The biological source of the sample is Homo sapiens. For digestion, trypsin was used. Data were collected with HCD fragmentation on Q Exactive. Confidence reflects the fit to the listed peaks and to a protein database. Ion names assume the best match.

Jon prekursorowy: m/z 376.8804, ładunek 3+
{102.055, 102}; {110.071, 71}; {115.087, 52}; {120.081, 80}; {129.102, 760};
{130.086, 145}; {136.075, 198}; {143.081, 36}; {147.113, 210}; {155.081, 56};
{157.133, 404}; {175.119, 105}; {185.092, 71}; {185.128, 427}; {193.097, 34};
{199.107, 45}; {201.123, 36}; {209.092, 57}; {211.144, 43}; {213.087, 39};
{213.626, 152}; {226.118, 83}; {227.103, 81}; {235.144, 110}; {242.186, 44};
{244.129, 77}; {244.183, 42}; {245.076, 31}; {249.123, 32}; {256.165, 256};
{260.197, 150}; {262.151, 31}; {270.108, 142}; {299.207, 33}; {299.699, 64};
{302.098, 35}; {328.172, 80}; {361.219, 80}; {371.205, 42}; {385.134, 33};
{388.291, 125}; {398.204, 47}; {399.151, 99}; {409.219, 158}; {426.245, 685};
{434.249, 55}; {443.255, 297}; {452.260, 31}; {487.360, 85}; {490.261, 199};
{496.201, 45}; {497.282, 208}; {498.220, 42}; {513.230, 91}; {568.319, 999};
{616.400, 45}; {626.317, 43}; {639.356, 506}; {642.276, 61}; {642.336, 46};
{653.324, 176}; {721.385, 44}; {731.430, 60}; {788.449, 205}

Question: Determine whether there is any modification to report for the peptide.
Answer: Yes, the following: deamidation on N5.

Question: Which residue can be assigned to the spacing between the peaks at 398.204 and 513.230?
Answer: Gap 115.026: asparagine (N) with deamidation, residue mass 115.027.

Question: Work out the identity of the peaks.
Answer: 147.113 = y1 +K, 260.197 = y2 +L, 388.291 = y3 +K, 487.360 = y4 +V, 244.183 = y4(2+), 616.400 = y5 +E, 731.430 = y6 +N(+0.98), 788.449 = y7 +G, 443.255 = y8(2+) +P, 244.129 = b2 +KD, 398.204 = b4 +PG, 513.230 = b5 +N(+0.98), 642.276 = b6 +E, 129.102 = y1-H2O, 130.086 = y1-NH3, 242.186 = y2-H2O, 299.699 = y5-H2O(2+), 434.249 = y8-H2O(2+), 226.118 = b2-H2O, 227.103 = b2-NH3, 496.201 = b5-NH3, 371.205 = precursor-NH3(3+), 270.108 = int DPG, 302.098 = int GN(+0.98)E, 385.134 = int DPGN(+0.98), 399.151 = int PGN(+0.98)E, 498.220 = int PGN(+0.98)EV, 626.317 = int PGN(+0.98)EVK, 102.055 = imm E

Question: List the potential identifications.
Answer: KDPGN(+0.98)EVKLK, probability 99%

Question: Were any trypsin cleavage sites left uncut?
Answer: Yes, 2; the enzyme did not cut after K1 and K8.